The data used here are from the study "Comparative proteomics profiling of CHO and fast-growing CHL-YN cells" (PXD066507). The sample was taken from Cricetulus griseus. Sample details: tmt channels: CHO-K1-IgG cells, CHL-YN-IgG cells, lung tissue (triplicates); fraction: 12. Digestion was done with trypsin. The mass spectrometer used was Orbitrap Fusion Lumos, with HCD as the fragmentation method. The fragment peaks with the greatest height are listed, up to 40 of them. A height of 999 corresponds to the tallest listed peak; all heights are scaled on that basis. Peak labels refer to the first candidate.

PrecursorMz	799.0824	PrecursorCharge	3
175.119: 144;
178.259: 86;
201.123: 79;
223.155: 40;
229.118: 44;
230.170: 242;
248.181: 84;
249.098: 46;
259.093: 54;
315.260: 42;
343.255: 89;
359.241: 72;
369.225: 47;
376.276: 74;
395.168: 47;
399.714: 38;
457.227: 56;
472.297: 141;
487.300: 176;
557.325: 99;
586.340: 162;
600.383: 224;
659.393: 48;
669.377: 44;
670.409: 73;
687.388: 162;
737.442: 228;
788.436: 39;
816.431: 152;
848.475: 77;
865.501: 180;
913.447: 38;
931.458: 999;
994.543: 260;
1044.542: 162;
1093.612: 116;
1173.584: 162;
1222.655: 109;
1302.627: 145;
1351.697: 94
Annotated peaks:
- 175.119: y1
- 201.123: internal DI-CO
- 229.118: internal DI
- 230.170: tag ion
- 259.093: internal EE
- 315.260: a1
- 343.255: b1
- 359.241: y3
- 369.225: y6++
- 395.168: internal EQH
- 472.297: b2
- 487.300: y4
- 586.340: b3
- 600.383: y5
- 659.393: a4
- 669.377: b4-H2O
- 687.388: b4
- 737.442: y6
- 788.436: a5
- 816.431: b5
- 848.475: y7-NH3
- 865.501: y7
- 913.447: b6-H2O
- 931.458: b6
- 994.543: y8
- 1044.542: b7
- 1093.612: y9
- 1173.584: b8
- 1222.655: y10
- 1302.627: b9
- 1351.697: y11
Top candidate: [TMT6plex]-LENTEDIEEVEQHIQAIR - confident
Modified residues: a TMT 6/10/11-plex tag on the N-terminus
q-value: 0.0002
Measured neutral mass: 2394.225 Da